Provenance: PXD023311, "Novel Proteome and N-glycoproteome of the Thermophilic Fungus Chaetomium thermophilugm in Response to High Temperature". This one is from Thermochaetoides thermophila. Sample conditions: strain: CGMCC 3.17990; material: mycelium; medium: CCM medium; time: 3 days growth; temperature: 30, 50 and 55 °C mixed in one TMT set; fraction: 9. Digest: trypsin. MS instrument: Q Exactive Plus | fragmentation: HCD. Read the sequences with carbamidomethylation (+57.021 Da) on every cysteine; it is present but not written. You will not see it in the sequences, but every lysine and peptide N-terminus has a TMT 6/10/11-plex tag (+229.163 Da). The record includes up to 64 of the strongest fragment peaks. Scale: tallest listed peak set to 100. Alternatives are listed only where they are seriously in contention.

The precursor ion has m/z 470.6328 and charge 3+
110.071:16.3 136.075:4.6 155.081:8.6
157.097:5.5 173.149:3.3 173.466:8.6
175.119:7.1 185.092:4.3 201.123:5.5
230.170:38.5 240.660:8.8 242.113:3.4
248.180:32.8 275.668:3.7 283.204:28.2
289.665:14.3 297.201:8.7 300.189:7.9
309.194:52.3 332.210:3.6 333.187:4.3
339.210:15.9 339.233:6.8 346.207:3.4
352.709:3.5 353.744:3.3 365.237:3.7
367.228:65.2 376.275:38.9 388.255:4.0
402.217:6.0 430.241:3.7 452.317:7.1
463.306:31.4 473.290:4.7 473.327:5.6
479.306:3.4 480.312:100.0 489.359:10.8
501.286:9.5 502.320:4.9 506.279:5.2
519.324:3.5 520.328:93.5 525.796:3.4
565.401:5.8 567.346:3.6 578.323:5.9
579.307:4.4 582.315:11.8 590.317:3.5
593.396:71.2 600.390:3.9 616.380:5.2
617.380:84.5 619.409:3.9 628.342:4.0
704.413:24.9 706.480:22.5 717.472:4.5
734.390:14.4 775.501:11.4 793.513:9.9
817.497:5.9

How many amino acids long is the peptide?
The peptide has 9 residues.

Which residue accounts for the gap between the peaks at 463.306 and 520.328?
The match is glycine (G): gap 57.022, residue mass 57.021.

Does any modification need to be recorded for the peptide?
The answer is no.

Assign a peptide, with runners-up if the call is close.
HLILSPGSK (confidence 99%)

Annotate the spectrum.
- immonium H, 110.071
- int PG, 155.081
- int SP-CO, 157.097
- int SP, 185.092
- int LS, 201.123
- whole tag, 230.170
- b_2++, 240.660
- int SPG, 242.113
- b_3++, 297.201
- y_4-H2O++, 300.189
- y_4++, 309.194
- a_1, 339.233
- y_5++, 352.709
- b_4++, 353.744
- b_1, 367.228
- y_1, 376.275
- b_5-H2O++, 388.255
- a_2, 452.317
- y_2, 463.306
- b_2, 480.312
- y_3-H2O, 502.320
- y_3, 520.328
- a_3, 565.401
- b_3, 593.396
- y_4, 617.380
- y_5, 704.413
- b_4, 706.480
- b_5-H2O, 775.501
- b_5, 793.513
- y_6, 817.497

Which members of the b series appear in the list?
b1, b2, b3, b4 and b5.

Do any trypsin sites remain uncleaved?
None present.